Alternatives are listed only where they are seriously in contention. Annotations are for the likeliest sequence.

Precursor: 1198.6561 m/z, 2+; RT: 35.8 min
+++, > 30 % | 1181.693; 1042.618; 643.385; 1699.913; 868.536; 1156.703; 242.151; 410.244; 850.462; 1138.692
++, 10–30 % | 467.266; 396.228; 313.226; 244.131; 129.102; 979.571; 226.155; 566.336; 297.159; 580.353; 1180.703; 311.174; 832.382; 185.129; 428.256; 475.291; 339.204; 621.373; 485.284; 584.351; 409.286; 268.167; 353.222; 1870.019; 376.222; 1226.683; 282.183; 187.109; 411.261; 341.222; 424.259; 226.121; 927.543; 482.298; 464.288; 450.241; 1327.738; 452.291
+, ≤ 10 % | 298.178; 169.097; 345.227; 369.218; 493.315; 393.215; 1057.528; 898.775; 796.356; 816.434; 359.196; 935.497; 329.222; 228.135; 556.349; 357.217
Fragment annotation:
376.22 → y3
475.29 → y4
643.39 → y6
868.54 → y8
1226.68 → y11
1327.74 → y12
1699.91 → y16
850.46 → y16 2+
1870.02 → y18
935.50 → y18 2+
185.13 → b2
242.15 → b3
341.22 → b4
428.26 → b5
584.35 → b7
129.10 → y1-H2O
359.20 → y3-NH3
979.57 → y9-NH3
410.24 → b5-H2O
566.34 → b7-H2O
313.23 → a4
556.35 → a7
226.12 → int GVS-H2O
244.13 → int GVS
268.17 → int GLP
298.18 → int LPS
357.22 → int SVGL
396.23 → int PAVQ
Best match: LAGVSVGLPSSTTTEQPKPAVQTK
Confidence: 99%
Modifications: none | Elemental formula: C104H178N28O36 | Calculated monoisotopic mass: 2395.2959 Da | Error: +0.7 ppm | Taxon: Mus musculus | Precursor neutral mass: 2395.298 Da | Order not shown by the fragments: L1-A2, P9-T12, T14-Q16, P17-K18, P19-A20, Q22-K24

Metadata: Origin (species): Mus musculus. Cleaved with trypsin. Instrument: Orbitrap Eclipse, HCD.